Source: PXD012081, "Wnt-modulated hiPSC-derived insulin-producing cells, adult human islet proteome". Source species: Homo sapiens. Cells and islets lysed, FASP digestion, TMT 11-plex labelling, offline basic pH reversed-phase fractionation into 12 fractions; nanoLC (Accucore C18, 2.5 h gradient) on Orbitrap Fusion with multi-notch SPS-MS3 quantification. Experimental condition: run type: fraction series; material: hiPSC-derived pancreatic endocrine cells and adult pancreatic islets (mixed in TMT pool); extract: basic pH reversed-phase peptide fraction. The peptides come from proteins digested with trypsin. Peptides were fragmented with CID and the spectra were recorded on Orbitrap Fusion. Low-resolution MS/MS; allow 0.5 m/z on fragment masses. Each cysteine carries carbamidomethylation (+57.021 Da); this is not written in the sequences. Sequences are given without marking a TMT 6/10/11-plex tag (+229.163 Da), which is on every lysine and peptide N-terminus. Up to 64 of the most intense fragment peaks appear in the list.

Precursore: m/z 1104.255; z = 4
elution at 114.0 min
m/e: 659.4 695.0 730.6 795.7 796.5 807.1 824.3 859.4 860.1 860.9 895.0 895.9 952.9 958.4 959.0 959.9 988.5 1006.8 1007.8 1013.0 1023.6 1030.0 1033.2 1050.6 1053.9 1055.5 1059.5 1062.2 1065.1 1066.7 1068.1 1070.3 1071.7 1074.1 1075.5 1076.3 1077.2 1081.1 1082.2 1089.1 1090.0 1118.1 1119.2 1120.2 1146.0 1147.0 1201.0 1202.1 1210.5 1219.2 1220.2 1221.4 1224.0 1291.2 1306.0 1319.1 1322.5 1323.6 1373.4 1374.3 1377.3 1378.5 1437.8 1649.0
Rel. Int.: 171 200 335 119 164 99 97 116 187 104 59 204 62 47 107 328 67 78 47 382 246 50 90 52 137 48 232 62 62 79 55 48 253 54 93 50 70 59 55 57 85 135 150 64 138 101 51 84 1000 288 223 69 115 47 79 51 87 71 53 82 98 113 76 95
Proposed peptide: NPHVQQAAQNAAMGAAQGAMNQPQTQYSATPNYTYSNEM picked at isotope +1 0.70
Precursor neutral mass: 4412.991 Da (M+1 peak)
Peaks accounted for: b4-H2O or b10^2+ (659.4), b11^2+ (695.0), b12^2+ (730.6), b14^2+ (824.3), b15^2+ (860.1), b16^2+ (895.9), b17^2+ (959.9), b19^2+ (1023.6), b8 (1075.5), b8 isotope (1076.3), b20^2+ (1089.1), b21^2+ (1146.0), b22-H2O^2+ (1201.0), b22^2+ (1210.5), b24^2+ (1322.5), b25^2+ (1373.4)